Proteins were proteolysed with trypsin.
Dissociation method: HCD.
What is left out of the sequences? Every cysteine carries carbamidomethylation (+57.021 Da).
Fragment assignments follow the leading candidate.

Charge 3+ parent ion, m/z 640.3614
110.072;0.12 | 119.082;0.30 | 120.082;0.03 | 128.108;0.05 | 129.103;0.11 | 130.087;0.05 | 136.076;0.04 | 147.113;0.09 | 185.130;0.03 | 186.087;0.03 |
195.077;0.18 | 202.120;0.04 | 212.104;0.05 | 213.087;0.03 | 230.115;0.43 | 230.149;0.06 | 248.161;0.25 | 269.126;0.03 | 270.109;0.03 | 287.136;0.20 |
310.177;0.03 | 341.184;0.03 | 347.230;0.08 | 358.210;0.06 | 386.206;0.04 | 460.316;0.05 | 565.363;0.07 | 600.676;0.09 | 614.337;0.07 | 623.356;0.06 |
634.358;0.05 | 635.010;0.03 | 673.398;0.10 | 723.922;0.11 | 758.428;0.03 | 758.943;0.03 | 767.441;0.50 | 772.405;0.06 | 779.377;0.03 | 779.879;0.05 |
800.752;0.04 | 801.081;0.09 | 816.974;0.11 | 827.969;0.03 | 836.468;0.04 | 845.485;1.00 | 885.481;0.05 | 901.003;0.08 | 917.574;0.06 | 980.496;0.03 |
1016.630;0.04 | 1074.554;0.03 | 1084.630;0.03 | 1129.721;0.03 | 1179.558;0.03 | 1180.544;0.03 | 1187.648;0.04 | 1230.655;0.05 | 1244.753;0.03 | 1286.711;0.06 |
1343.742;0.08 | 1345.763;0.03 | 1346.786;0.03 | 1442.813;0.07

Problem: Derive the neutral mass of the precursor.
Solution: 1918.062 Da, where the mass equals 3 times (m/z − 1.00728).

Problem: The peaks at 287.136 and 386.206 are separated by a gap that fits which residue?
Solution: Between the peaks lies a gap of 99.070, matching valine (V), for which the residue mass is 99.068.

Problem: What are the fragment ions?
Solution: y1 +K (147.113) | y2 +T (248.161) | y3 +V (347.230) | y4 +L (460.316) | y8 (917.574) | y9 +V (1016.630) | y10 +L (1129.721) | y10++ (565.363) | y11 +D (1244.753) | y12++ +T (673.398) | y13++ +T (723.922) | y14++ +S (767.441) | y15++ +V (816.974) | y16++ +G (845.485) | b2 +TQ (230.115) | b3 +G (287.136) | b4 +V (386.206) | b16++ (836.468) | y1-H2O (129.103) | y1-NH3 (130.087) | y2-H2O (230.149) | y14-H2O++ (758.428) | y17-NH3++ (901.003) | b2-H2O (212.104) | b2-NH3 (213.087) | b3-H2O (269.126) | b3-NH3 (270.109) | a2 (202.120) | a4 (358.210) | parent-H2O+++ (634.358) | internal QG (186.087)

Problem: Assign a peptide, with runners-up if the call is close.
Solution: TQGVSTTDLVGRMLLVTK, 99%

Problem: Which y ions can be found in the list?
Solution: y1, y2, y3, y4, y8, y9, y10, y11, y12, y13, y14, y15 and y16.

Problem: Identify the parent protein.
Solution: Ethanolamine-phosphate cytidylyltransferase (PCYT2, Q99447), residues 141 to 158.

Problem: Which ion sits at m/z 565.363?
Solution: m/z 565.363 = y10++; the last 10 residues (LVGRMLLVTK), charge 2+.

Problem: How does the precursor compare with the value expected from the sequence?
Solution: With a calculated m/z of 640.3592, the error comes to +3.4 ppm.